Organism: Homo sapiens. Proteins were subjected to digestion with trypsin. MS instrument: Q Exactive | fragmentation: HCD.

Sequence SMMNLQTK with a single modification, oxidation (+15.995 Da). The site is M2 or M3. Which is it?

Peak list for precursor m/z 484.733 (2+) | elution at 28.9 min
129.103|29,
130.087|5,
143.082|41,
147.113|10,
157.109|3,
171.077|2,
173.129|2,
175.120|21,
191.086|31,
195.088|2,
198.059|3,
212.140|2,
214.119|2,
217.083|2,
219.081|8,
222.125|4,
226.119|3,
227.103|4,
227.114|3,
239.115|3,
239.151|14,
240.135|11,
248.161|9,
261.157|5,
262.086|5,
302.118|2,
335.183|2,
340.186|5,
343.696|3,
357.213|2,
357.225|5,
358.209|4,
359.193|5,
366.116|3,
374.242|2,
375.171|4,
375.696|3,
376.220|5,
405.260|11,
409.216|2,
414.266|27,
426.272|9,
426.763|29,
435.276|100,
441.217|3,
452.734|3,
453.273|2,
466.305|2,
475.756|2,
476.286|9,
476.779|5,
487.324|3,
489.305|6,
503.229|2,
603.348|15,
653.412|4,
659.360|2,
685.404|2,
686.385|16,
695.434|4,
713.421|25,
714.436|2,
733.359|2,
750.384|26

The site is M3, and the peptide is written SMM(+15.99)NLQTK. The ion evidence from b2 at 219.081, y6^2 at 375.696 and y6 at 750.384 matches a modified M3 and not a modification on M2.

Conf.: very strong, 99%
Peak labels: {"129.103": "y1-H2O", "130.087": "y1-NH3", "147.113": "y1", "191.086": "a2", "219.081": "b2", "248.161": "y2", "302.118": "b3-CH4SO", "343.696": "y6-CH4SO^2", "358.209": "y3-H2O", "359.193": "y3-NH3", "366.116": "b3", "375.171": "int M(+15.99)NL", "375.696": "y6^2", "376.220": "y3", "409.216": "y7-CH4SO^2", "441.217": "y7^2", "452.734": "precursor-CH4SO^2", "489.305": "y4", "503.229": "int M(+15.99)NLQ", "603.348": "y5", "686.385": "y6-CH4SO", "733.359": "y6-NH3", "750.384": "y6"}